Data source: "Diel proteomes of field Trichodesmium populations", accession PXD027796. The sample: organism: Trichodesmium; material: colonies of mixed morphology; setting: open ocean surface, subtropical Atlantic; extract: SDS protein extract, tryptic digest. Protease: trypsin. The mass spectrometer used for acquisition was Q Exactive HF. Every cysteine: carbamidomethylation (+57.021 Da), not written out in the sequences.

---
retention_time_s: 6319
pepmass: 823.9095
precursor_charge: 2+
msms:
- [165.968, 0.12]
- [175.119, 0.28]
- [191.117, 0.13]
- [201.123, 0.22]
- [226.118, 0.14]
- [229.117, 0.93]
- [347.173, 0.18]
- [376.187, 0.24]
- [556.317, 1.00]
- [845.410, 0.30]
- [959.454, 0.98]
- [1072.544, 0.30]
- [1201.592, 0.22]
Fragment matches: 556.32 y5, 959.45 y9, 229.12 b2, 1072.54 y10, 845.41 y8, 175.12 y1, 376.19 b3, 201.12 a2, 347.17 int. FAQ, 226.12 int. PQ
Candidate sequences:
1. VEFAQINSSDGPQVR	high
Mods: none
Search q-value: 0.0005
Precursor neutral mass: 1645.804 Da